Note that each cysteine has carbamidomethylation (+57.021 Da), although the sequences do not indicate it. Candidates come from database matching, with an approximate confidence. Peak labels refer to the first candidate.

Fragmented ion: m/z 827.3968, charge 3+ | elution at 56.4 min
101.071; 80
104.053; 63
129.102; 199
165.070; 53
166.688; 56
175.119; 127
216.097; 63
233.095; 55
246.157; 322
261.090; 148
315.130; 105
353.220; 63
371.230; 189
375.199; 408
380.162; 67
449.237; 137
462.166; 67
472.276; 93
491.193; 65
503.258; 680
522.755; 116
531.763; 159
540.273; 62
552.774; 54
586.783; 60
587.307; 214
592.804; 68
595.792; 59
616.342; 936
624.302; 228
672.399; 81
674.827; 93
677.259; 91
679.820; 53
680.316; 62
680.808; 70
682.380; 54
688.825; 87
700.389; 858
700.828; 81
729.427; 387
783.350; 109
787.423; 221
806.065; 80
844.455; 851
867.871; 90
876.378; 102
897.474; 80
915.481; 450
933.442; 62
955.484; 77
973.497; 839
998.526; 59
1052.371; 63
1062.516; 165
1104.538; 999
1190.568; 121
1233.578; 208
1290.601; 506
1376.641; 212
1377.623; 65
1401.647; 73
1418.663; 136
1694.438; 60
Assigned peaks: 175.119 y1 +R; 246.157 y2 +A; 375.199 y3 +E; 503.258 y4 +Q; 616.342 y5 +L; 729.427 y6 +I; 844.455 y7 +D; 973.497 y8 +E; 1104.538 y9 +M; 552.774 y9²⁺; 1233.578 y10 +E; 1290.601 y11 +G; 1418.663 y12 +Q; 783.350 y13²⁺ +M(+15.99); 371.230 b3 +KLE; 472.276 b4 +T; 587.307 b5 +D; 700.389 b6 +I; 787.423 b7 +S; 915.481 b8 +Q; 1062.516 b9 +M(+15.99); 531.763 b9²⁺; 1190.568 b10 +Q; 595.792 b10²⁺; 624.302 b11²⁺ +G; 1376.641 b12 +E; 688.825 b12²⁺; 876.378 b15²⁺ +MED; 955.484 y8-H2O; 1401.647 y12-NH3; 700.828 y12-H2O²⁺; 353.220 b3-H2O; 682.380 b6-H2O; 897.474 b8-H2O; 449.237 b8-H2O²⁺; 522.755 b9-H2O²⁺; 586.783 b10-H2O²⁺; 679.820 b12-H2O²⁺; 680.316 b12-NH3²⁺; 867.871 b15-NH3²⁺; 672.399 a6; 806.065 parent-CH4SO³⁺; 216.097 int. SQ; 233.095 int. EM-CO; 261.090 int. EM; 315.130 int. QGE; 462.166 int. M(+15.99)QGE; 491.193 int. SQM(+15.99)Q; 101.071 immonium Q; 104.053 immonium M
Top candidate: KLETDISQM(+15.99)QGEMEDILQEAR
Reliability: 99%
Calculated monoisotopic mass: 2479.1571 Da | Mass error: +4.6 ppm | Bonds covered: 18 of 20 | Protein: Myosin-2 (MYH2, Q9UKX2) | Position in protein: 1735-1755 | Species: Homo sapiens | Order not fixed by the main ion series: K1-E3

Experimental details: The sample material stems from Homo sapiens. Recorded for this sample: clinical group: histologically normal; time: adult; material: esophagus; extract: basic reversed-phase peptide fractionation; method: basic reversed-phase fractionation, LTQ Orbitrap Velos; fraction: 03. The digesting enzyme was trypsin. Which fragmentation method? HCD.